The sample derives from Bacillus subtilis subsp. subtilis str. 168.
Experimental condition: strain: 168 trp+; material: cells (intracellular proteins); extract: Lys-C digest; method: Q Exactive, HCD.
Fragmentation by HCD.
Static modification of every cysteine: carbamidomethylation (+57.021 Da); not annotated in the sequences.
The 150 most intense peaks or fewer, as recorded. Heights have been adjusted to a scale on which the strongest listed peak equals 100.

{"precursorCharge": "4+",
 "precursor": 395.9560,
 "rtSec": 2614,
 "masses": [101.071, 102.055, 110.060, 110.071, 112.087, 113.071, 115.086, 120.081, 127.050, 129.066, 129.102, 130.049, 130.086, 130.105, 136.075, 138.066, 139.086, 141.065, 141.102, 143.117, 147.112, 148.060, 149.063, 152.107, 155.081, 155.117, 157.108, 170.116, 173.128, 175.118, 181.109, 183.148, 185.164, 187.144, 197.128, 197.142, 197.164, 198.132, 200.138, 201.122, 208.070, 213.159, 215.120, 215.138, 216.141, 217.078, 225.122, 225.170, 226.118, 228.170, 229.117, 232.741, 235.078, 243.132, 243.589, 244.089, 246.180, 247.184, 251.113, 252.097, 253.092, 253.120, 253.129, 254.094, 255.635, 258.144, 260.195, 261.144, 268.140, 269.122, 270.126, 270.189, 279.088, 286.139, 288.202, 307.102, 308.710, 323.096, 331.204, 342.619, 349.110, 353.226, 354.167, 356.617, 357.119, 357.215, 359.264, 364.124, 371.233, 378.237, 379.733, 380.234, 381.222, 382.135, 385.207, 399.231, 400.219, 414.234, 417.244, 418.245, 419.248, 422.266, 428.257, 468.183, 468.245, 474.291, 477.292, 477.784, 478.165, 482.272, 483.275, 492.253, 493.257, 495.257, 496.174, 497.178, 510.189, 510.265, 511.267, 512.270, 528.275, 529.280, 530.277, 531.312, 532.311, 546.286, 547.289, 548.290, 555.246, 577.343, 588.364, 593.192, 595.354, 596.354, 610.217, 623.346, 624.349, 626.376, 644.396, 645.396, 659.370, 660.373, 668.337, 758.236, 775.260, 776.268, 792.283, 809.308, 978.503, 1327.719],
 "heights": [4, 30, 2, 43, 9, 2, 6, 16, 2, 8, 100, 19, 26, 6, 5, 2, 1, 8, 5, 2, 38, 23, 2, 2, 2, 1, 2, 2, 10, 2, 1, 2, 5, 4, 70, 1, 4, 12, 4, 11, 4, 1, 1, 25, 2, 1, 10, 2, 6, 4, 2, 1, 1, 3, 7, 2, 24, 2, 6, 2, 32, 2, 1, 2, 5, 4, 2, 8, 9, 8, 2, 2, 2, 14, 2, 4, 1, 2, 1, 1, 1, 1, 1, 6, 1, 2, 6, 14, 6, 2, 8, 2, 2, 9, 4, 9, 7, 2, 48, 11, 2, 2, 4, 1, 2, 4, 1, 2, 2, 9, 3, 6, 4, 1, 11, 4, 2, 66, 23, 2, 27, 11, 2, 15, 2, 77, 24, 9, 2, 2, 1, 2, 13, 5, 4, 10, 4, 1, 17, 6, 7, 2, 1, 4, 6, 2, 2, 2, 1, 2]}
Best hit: HDENNQAKIGDIVK
P(correct): 0.99
PTMs: none
Intensity explained: 35%
Cleavages seen: 12 of 13
Protein match: Small ribosomal subunit protein uS17 (rpsQ, P12874)
Taxon: Bacillus subtilis
Measured neutral mass: 1579.795 Da
Termini: one end was not made by the enzyme
Stretches of unproven order: H1-D2
What each peak is: 101.071 = imm. Q | 102.055 = imm. E | 110.071 = imm. H | 127.050 = b2^2 | 129.102 = y1-H2O | 130.086 = y1-NH3 | 130.105 = y1-H2O 13C | 147.112 = y1 | 228.170 = y2-H2O | 246.180 = y2 | 247.184 = y2 13C | 253.092 = b2 | 254.094 = b2 13C | 286.139 = internal-IGD | 359.264 = y3 | 364.124 = b3-H2O | 378.237 = y7-NH3^2 | 382.135 = b3 | 385.207 = internal-GDIV | 414.234 = internal-KIGD | 422.266 = y8^2 | 468.183 = a4 | 474.291 = y4 | 477.292 = y9-H2O^2 | 477.784 = y9-NH3^2 | 478.165 = b4-H2O | 496.174 = b4 | 497.178 = b4 13C | 531.312 = y5 | 532.311 = y5 13C | 593.192 = b5-NH3 | 610.217 = b5 | 644.396 = y6 | 645.396 = y6 13C | 792.283 = b7-NH3 | 809.308 = b7